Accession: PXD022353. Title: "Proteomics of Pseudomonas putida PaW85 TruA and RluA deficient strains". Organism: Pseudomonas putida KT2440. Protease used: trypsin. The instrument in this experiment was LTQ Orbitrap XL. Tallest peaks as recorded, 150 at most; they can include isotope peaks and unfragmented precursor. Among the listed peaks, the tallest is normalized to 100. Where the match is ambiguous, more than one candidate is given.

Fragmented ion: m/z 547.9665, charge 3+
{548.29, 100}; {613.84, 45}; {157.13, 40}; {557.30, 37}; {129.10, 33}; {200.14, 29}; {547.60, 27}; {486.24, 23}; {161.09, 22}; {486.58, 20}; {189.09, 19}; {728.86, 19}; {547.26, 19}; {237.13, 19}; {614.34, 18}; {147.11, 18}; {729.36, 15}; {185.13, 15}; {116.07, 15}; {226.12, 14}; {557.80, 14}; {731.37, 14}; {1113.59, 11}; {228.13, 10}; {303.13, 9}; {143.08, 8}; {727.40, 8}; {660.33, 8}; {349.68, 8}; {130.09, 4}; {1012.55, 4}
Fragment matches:
129.10,y1-H2O
130.09,y1-NH3
147.11,y1
157.13,internal AL-CO
161.09,a2
185.13,internal AL
189.09,b2
200.14,internal NI-CO
228.13,internal NI
303.13,b3
557.30,y10 2+
557.80,y10 2+ isotope
613.84,y11 2+
614.34,y11 2+ isotope
727.40,y13 2+
1012.55,y9
1113.59,y10
Ranking:
#1 STNIITTEGHEALKK	90%
Modified residues: none
Formula: C70H120N20O25
Calculated monoisotopic mass: 1640.8733 Da
Mass error: +2.6 ppm
Bond coverage: 6 of 14
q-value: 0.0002
Precursor neutral mass: 1640.878 Da
Stretches of unproven order: S1-T2, T7-K14